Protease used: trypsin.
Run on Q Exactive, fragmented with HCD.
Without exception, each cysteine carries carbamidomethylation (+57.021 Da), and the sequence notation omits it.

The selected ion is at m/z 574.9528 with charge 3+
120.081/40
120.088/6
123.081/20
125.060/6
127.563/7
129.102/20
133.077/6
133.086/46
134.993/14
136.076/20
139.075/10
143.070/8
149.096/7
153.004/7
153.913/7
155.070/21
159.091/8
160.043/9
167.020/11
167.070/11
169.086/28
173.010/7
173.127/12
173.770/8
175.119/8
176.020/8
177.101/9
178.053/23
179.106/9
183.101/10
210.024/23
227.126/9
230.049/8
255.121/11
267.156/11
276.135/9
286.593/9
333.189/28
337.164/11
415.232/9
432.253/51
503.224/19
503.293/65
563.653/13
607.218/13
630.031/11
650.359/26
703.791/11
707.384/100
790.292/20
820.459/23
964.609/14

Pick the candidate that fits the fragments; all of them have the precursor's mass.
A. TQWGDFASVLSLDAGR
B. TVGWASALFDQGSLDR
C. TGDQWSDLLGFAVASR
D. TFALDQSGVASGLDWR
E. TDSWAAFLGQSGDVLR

Answer: C
b and y ions matched to peaks: 1 for A, 1 for B, 8 for C, 1 for D and 1 for E.

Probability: 0.99
Annotation: 707.38 y7, 503.29 y5, 432.25 y4, 120.08 Imm-F, 333.19 y3, 650.36 y6, 820.46 y8, 790.29 b7, 415.23 y4-NH3, 276.14 int. GFA, 175.12 y1, 159.09 Imm-W